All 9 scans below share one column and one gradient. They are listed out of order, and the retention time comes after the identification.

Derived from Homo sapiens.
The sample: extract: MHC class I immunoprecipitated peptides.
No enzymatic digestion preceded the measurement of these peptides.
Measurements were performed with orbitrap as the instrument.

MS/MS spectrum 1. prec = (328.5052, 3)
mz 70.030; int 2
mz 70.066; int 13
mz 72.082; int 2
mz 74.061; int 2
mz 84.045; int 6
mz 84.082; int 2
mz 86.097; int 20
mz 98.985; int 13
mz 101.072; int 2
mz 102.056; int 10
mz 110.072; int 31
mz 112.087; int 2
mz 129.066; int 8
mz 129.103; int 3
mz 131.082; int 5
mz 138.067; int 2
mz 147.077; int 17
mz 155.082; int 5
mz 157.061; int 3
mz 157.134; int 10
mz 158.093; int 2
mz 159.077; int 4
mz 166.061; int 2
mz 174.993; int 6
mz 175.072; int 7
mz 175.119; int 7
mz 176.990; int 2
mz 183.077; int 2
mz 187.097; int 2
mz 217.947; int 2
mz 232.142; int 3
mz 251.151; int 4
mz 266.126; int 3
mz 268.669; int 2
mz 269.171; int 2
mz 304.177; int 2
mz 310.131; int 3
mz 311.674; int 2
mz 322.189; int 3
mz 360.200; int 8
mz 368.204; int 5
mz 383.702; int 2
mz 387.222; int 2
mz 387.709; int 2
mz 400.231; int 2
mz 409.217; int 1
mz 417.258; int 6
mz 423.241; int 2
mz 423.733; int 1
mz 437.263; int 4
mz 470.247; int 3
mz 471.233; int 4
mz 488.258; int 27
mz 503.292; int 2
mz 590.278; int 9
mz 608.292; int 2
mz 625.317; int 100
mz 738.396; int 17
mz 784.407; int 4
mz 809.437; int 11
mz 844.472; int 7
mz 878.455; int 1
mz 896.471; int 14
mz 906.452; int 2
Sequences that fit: {"SSAIHQQGR": "secure, 99%"}
Interpreted peaks: 175.119: y1; 232.142: y2; 360.200: y3; 488.258: y4; 625.317: y5; 738.396: y6; 809.437: y7; 896.471: y8; 175.072: b2; 158.093: y1-17; 470.247: y4-18; 471.233: y4-17; 608.292: y5-17; 878.455: y8-18; 157.061: b2-18; 147.077: a2; 131.082: int SA-28; 159.077: int SA; 251.151: int IH; 266.126: int HQ; 322.189: int AIH; 409.217: int SAIH; 84.045: imm(Q-17); 86.097: imm(L/I); 101.072: imm(Q); 110.072: imm(H); 112.087: imm(R-17)
Eluted at 11.6 min

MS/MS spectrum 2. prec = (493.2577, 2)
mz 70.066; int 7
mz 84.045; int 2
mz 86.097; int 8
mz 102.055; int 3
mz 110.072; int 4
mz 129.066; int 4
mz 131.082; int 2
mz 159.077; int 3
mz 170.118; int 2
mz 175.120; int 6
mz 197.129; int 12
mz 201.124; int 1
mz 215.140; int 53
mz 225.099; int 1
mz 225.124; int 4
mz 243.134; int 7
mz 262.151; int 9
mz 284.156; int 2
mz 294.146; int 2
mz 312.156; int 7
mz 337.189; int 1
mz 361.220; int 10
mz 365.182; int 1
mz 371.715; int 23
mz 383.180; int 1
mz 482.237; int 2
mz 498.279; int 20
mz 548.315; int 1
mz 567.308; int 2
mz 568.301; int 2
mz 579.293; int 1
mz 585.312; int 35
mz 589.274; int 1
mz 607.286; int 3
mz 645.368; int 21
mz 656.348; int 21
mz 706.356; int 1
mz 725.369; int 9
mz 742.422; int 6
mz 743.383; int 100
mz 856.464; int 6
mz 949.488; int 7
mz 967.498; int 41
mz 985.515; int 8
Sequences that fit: {"EISASHVSR": "secure, 99%"}
Interpreted peaks: 175.120: y1; 262.151: y2; 361.220: y3; 498.279: y4; 585.312: y5; 656.348: y6; 743.383: y7; 856.464: y8; 243.134: b2; 284.156: y5-18^2; 725.369: y7-18; 225.124: b2-18; 312.156: b3-18; 607.286: b6-18; 706.356: b7-18; 102.055: a1; 215.140: a2; 131.082: int SA-28; 159.077: int SA; 201.124: int IS; 225.099: int SH; 84.045: imm(E-18); 86.097: imm(L/I); 110.072: imm(H)
Eluted at 20.7 min

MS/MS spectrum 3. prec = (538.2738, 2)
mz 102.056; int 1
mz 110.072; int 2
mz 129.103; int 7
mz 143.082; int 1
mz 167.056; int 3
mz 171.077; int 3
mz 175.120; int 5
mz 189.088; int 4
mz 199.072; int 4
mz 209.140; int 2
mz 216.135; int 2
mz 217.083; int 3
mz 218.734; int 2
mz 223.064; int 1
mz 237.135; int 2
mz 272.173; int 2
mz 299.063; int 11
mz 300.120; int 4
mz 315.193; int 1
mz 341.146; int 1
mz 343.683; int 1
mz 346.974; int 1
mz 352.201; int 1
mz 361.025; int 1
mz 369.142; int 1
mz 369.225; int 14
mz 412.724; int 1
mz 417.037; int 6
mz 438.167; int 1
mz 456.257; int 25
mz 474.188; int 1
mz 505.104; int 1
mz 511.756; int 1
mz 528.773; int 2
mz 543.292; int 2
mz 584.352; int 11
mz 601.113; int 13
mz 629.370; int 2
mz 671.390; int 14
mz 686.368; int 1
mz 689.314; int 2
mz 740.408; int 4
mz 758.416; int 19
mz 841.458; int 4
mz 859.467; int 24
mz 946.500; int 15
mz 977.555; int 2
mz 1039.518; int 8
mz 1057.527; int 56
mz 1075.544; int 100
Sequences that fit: {"ESTSSKSPPR": "secure, 99%"}
Interpreted peaks: 175.120: y1; 272.173: y2; 369.225: y3; 456.257: y4; 584.352: y5; 671.390: y6; 758.416: y7; 859.467: y8; 946.500: y9; 217.083: b2; 352.201: y3-17; 740.408: y7-18; 841.458: y8-18; 199.072: b2-18; 300.120: b3-18; 474.188: b5-18; 689.314: b7-18; 102.056: a1; 189.088: a2; 1075.544: precursor
Eluted at 12.4 min

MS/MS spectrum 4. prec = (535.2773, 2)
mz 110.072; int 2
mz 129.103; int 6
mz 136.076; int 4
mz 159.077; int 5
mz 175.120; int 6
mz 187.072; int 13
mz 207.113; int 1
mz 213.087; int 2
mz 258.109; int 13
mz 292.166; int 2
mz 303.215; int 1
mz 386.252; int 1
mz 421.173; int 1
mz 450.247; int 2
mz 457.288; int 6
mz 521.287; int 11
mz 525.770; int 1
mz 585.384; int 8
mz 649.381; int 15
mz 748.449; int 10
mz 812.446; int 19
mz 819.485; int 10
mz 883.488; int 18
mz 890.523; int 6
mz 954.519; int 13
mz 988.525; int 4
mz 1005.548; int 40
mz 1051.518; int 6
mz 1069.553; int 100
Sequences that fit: {"DAAYKAM[+15.9949]KR": "secure, 99%"}
Interpreted peaks: 175.120: y1; 303.215: y2; 450.247: y3; 521.287: y4; 649.381: y5; 812.446: y6; 883.488: y7; 954.519: y8; 187.072: b2; 258.109: b3; 421.173: b4; 386.252: y3-64; 457.288: y4-64; 585.384: y5-64; 748.449: y6-64; 819.485: y7-64; 890.523: y8-64; 159.077: a2; 1069.553: precursor; 136.076: imm(Y)
Eluted at 12.1 min

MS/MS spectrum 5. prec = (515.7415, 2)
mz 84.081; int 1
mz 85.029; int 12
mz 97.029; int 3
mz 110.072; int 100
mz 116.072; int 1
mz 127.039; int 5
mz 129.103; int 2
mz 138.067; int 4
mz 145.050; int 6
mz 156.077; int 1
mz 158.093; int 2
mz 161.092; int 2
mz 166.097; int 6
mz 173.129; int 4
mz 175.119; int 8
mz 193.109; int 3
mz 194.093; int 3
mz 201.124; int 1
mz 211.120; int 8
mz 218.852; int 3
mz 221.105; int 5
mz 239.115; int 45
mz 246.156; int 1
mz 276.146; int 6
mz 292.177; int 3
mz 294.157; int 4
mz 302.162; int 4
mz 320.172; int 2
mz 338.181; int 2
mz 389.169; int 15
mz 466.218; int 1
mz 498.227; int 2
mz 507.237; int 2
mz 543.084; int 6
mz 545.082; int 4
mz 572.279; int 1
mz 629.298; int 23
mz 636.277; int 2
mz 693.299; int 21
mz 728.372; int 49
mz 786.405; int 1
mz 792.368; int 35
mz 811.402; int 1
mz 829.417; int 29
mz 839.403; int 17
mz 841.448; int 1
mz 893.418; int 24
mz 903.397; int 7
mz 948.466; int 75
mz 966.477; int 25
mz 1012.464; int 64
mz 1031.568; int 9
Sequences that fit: {"HTVGGGEM[+15.9949]AR": "secure, 99%"}
Interpreted peaks: 175.119: y1; 246.156: y2; 636.277: y6; 693.299: y7; 792.368: y8; 893.418: y9; 239.115: b2; 338.181: b3; 158.093: y1-17; 572.279: y6-64; 629.298: y7-64; 728.372: y8-64; 829.417: y9-64; 221.105: b2-18; 320.172: b3-18; 211.120: a2; 110.072: imm(H)
Eluted at 12.4 min

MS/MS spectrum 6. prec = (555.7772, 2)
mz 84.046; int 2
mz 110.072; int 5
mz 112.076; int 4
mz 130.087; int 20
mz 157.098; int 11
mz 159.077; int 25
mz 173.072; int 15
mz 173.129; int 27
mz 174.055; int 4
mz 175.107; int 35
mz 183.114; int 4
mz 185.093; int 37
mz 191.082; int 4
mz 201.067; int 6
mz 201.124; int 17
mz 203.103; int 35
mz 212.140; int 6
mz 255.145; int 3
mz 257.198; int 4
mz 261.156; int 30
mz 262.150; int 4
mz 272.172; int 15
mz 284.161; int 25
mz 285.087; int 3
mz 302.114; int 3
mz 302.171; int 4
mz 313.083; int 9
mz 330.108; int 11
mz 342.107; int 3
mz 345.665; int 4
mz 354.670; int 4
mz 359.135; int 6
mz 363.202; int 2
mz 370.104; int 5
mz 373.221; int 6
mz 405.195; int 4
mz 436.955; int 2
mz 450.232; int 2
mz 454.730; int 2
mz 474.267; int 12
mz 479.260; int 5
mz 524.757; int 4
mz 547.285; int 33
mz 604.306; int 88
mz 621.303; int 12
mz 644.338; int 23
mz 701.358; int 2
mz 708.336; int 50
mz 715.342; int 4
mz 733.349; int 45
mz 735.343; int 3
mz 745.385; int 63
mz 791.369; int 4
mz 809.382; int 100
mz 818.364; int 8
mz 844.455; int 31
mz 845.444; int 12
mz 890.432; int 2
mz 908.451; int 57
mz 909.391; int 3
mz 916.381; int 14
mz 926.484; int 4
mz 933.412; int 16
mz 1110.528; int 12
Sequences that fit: {"TTVTSM[+15.9949]TTPR": "secure, 99%"}
Interpreted peaks: 272.172: y2; 373.221: y3; 474.267: y4; 621.303: y5; 708.336: y6; 354.670: y6^2; 809.382: y7; 405.195: y7^2; 908.451: y8; 454.730: y8^2; 203.103: b2; 302.171: b3; 255.145: y2-17; 644.338: y6-64; 345.665: y6-18^2; 745.385: y7-64; 791.369: y7-18; 844.455: y8-64; 185.093: b2-18; 284.161: b3-18; 175.107: a2; 173.129: int TV-28; 183.114: int TV-18; 201.124: int TV
Eluted at 24.6 min

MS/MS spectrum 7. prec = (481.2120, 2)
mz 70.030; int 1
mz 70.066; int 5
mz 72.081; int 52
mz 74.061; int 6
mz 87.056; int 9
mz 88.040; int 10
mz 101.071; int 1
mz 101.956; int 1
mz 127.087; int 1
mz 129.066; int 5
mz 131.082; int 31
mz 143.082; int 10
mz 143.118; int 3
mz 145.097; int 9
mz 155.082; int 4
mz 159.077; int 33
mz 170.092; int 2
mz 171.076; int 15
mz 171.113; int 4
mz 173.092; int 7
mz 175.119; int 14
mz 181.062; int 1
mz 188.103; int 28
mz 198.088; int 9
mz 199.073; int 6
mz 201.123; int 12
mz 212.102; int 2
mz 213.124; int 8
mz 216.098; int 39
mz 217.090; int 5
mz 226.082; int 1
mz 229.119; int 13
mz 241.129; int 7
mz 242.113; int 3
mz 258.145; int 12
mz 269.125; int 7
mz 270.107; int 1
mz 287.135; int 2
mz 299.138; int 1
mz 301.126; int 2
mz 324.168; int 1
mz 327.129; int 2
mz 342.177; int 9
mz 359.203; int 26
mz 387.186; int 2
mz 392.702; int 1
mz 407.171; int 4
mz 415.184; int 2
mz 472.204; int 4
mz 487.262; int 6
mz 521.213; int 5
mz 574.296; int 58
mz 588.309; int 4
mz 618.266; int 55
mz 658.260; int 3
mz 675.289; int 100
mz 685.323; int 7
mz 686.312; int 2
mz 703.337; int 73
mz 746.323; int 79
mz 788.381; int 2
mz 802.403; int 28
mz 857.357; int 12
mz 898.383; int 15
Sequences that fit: {"NTAGPNCER": "secure, 99%"}
Interpreted peaks: 175.119: y1; 407.171: y3; 521.213: y4; 618.266: y5; 675.289: y6; 746.323: y7; 216.098: b2; 287.135: b3; 658.260: b7; 301.126: y5-17^2; 415.184: y8-18^2; 198.088: b2-18; 199.073: b2-17; 269.125: b3-18; 270.107: b3-17; 327.129: b4-17; 87.056: a1; 188.103: a2; 472.204: precursor-18^2; 101.071: int AG-28; 127.087: int GP-28; 129.066: int AG; 145.097: int TA-28; 155.082: int GP; 173.092: int TA; 212.102: int PN; 70.066: imm(P); 74.061: imm(T)
Probable co-eluting peptide: SAVESQPSR [z=2] - 159.077: b2; 258.145: b3; 359.203: y3; 387.186: b4; 487.262: y4; 574.296: y5; 703.337: y6; 802.403: y7
Eluted at 17.2 min

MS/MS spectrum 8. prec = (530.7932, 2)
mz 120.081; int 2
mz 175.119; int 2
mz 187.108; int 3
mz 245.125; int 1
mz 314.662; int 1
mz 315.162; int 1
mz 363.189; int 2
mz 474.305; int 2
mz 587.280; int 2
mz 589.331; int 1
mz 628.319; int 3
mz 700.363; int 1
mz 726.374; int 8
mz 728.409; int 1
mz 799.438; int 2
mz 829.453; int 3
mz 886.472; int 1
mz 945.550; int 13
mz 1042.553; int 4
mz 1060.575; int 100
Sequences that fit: {"DVTRDIVSR": "secure, 99%"}
Interpreted peaks: 175.119: y1; 474.305: y4; 589.331: y5; 945.550: y8; 587.280: b5; 700.363: b6; 799.438: b7; 886.472: b8; 245.125: y2-17; 728.409: y6-17; 829.453: y7-17; 187.108: a2; 1060.575: precursor
Eluted at 38.1 min

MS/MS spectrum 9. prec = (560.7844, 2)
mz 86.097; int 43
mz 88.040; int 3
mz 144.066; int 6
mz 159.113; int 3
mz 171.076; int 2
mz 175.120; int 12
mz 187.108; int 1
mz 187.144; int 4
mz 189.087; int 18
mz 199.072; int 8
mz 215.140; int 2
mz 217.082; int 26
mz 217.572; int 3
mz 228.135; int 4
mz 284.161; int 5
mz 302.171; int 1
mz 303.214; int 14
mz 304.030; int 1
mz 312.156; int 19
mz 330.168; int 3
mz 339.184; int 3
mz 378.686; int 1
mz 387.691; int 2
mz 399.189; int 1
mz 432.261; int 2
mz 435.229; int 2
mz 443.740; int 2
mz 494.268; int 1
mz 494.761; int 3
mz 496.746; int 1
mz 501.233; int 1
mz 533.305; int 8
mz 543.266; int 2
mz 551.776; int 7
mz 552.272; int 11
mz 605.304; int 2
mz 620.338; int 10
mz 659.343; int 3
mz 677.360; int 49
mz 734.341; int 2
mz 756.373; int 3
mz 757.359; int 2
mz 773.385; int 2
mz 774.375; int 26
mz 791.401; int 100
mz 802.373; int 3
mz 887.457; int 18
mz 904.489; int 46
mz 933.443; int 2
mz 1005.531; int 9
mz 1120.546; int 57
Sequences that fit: {"DTLNGSTEKR": "secure, 99%"}
Interpreted peaks: 175.120: y1; 303.214: y2; 432.261: y3; 533.305: y4; 620.338: y5; 677.360: y6; 339.184: y6^2; 791.401: y7; 904.489: y8; 1005.531: y9; 217.082: b2; 330.168: b3; 501.233: b5; 659.343: y6-18; 773.385: y7-18; 774.375: y7-17; 387.691: y7-17^2; 887.457: y8-17; 443.740: y8-18^2; 494.268: y9-18^2; 494.761: y9-17^2; 199.072: b2-18; 312.156: b3-18; 88.040: a1; 189.087: a2; 302.171: a3; 551.776: precursor-18^2; 552.272: precursor-17^2; 187.144: int TL-28; 215.140: int TL; 228.135: int LN; 86.097: imm(L/I)
Eluted at 16.7 min